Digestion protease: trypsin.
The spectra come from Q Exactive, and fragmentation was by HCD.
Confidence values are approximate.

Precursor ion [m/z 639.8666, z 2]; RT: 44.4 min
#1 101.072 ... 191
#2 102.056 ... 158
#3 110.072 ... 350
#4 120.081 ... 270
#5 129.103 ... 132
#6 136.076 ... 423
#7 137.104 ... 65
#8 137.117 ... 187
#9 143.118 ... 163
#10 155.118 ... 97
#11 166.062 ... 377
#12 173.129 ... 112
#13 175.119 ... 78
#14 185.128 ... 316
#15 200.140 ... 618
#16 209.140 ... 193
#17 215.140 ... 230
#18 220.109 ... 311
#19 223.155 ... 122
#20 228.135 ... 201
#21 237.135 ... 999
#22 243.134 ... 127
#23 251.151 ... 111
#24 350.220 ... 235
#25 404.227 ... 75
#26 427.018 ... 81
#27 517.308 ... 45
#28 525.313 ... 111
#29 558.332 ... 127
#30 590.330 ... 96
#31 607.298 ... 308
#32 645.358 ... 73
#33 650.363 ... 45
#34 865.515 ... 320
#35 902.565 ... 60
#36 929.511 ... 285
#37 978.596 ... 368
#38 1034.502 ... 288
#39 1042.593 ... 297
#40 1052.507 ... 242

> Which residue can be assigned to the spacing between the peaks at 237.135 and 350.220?
With a residue mass of 113.084, leucine or isoleucine (L/I) matches the gap of 113.085.

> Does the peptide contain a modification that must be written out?
The answer is yes: oxidation on M8 and a heavy SILAC label on R11.

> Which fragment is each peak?
| m/z | ion |
|---|---|
| 185.128 | y1 |
| 645.358 | y5 |
| 929.511 | y8 |
| 1042.593 | y9 |
| 590.330 | y10(2+) |
| 237.135 | b2 |
| 350.220 | b3 |
| 865.515 | y8-CH4SO |
| 978.596 | y9-CH4SO |
| 558.332 | y10-CH4SO(2+) |
| 209.140 | a2 |
| 101.072 | imm. Q |
| 110.072 | imm. H |

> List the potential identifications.
VHIGQVIM(ox)SIR(+10)
Reliability: 0.99

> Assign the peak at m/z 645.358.
m/z 645.358 is y5: the last 5 residues (IMSIR), charge 1+.

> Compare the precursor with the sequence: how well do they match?
theoretical_mz=639.8649; error=+2.6 ppm.

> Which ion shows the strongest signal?
The ion at m/z 237.135 is b2, corresponding to the first 2 residues (VH), charge 1+.

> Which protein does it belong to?
Ribosomal protein uL16-like (RPL10L, Q96L21, Homo sapiens), residues 129 to 139 (not unique: other genes encoding it, 1).